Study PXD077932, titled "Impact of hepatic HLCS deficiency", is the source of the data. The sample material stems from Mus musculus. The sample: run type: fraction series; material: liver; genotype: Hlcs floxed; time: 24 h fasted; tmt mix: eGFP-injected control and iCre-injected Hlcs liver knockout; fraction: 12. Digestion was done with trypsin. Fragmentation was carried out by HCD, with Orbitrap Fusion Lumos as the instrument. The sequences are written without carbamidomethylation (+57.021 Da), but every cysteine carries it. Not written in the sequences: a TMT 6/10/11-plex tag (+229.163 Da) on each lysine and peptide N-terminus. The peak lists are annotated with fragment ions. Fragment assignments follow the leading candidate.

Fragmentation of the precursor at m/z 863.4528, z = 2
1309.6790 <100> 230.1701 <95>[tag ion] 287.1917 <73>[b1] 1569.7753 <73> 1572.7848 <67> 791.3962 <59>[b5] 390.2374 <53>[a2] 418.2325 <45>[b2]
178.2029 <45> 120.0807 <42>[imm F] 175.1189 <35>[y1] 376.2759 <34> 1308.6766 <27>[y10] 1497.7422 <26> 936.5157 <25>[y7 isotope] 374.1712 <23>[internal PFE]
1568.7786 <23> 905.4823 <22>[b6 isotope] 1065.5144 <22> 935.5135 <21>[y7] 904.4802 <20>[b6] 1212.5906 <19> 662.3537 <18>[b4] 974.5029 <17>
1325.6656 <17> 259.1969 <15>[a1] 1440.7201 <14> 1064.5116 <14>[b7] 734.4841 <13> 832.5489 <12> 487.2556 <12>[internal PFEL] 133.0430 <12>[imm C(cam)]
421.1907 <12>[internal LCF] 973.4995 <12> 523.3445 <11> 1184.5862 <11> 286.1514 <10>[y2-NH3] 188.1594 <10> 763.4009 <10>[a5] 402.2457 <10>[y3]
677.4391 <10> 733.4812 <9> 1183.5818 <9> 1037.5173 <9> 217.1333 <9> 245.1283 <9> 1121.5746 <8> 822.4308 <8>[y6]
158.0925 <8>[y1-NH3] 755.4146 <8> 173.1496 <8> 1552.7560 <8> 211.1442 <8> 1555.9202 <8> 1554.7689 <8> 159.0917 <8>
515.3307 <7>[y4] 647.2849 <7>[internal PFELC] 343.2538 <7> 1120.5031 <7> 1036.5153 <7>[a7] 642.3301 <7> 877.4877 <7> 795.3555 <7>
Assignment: GMPFELCFLVQR
ID confidence: 0.99
Mods: only the fixed ones | Formula: C76[13C]4H125N18[15N]O19S2 | Monoisotopic mass: 1724.8945 Da | Share of listed intensity explained: 50% | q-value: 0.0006 | Taxon: Mus musculus | Residues whose order the peaks leave open: P3-F4, V10-Q11